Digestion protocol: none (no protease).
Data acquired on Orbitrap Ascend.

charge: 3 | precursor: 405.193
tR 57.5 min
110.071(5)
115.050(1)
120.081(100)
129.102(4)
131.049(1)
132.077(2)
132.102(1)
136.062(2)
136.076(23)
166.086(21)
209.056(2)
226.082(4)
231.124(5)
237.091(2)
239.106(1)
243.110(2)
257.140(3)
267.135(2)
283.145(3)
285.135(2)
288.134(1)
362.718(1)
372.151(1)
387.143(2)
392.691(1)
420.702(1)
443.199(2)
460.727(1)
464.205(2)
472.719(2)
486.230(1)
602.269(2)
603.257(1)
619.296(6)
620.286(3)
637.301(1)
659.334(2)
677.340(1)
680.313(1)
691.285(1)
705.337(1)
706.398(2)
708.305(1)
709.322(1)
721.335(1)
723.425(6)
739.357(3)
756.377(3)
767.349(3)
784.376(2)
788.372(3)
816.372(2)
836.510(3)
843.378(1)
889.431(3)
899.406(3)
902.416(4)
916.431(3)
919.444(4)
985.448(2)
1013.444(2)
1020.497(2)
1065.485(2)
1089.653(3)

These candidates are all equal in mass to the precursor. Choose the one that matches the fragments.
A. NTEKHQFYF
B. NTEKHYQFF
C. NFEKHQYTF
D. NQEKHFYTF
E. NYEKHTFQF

Final answer: D, NQEKHFYTF. Ion types: b and y; matched: 1 for A, 1 for B, 4 for C, 8 for D and 1 for E.

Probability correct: 0.99
Fragment matches:
m/z 110.071: immonium H
m/z 120.081: immonium F
m/z 136.076: immonium Y
m/z 166.086: y1+
m/z 226.082: b2-NH3+
m/z 243.110: b2+
m/z 257.140: int(HF-CO)
m/z 267.135: y2+
m/z 285.135: int(HF)
m/z 372.151: b3+
m/z 392.691: b6++
m/z 486.230: y7++
m/z 619.296: b5-H2O+
m/z 620.286: b5-NH3+
m/z 637.301: b5+
m/z 756.377: a6+
m/z 767.349: b6-NH3+
m/z 784.376: b6+